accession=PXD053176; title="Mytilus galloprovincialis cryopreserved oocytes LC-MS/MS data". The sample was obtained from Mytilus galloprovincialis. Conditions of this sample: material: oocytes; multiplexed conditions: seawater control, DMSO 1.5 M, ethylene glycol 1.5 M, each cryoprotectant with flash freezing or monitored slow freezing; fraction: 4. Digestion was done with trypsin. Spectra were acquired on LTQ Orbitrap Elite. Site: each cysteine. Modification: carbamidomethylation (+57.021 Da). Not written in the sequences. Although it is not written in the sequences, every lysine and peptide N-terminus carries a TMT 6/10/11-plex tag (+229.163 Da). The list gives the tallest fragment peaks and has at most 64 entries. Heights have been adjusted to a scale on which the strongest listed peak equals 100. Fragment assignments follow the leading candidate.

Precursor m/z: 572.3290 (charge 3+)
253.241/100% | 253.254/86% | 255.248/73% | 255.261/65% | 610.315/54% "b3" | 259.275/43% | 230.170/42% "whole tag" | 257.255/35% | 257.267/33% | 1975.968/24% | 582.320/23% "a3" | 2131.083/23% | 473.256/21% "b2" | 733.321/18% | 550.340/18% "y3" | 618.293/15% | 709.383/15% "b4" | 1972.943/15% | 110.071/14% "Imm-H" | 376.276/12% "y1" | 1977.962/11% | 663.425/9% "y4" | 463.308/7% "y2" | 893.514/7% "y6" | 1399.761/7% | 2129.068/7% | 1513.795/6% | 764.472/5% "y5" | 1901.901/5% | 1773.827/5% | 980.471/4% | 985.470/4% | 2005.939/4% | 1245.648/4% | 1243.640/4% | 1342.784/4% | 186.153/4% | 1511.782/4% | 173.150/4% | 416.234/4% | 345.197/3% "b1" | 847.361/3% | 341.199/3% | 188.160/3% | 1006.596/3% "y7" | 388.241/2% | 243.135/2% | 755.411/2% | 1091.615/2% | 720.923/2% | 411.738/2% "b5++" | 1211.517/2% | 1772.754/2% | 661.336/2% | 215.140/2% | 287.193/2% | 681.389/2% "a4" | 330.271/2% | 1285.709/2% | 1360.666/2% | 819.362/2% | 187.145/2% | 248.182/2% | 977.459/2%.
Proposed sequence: DQHVIETLSSK
Confidence: 99%
Modified residues: only the fixed ones | Molecular formula: C69[13C]8H129N17[15N]2O24 | Mass error: -0.9 ppm | Bond coverage: 10 of 10 | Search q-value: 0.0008 | From protein: T-complex protein 1 subunit epsilon (MGAL_10B076912, A0A8B6BGH3) | Protein positions: 503-513 | Taxon: Mytilus galloprovincialis | Order taken from the database: none